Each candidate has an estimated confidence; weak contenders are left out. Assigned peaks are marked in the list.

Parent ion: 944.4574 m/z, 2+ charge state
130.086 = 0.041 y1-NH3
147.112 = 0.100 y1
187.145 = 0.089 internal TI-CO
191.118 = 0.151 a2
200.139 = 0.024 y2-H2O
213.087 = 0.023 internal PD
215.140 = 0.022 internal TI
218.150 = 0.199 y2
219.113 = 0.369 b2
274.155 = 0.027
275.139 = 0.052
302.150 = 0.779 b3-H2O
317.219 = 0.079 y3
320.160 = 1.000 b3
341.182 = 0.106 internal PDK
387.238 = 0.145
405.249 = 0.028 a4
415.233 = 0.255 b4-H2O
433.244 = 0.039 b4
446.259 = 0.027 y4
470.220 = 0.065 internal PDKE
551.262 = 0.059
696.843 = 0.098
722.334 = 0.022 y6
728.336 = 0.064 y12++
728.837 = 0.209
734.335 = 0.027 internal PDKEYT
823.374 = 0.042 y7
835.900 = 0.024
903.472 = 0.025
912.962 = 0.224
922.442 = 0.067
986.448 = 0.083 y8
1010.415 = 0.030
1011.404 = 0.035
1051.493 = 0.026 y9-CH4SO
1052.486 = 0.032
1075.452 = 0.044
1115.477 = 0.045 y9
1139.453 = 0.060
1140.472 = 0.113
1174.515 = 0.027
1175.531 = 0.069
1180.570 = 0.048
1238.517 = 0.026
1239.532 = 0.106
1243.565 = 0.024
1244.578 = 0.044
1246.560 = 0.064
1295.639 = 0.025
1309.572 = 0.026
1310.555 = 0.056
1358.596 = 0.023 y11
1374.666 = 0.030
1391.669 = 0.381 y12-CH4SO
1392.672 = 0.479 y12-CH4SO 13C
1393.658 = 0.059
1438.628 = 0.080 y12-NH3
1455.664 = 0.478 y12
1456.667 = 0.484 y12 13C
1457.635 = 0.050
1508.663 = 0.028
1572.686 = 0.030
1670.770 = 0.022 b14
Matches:
1. AFTIPDKEYTM(+15.99)EEVAK (prob. 99%)
Modified residues: oxidation on M11
Share of listed intensity explained: 74%
Bond coverage: 12 of 15
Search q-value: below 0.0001

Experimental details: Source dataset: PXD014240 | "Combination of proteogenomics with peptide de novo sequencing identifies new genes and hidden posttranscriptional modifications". The origin of the sample is Sordaria macrospora. Proteolytic enzyme: trypsin.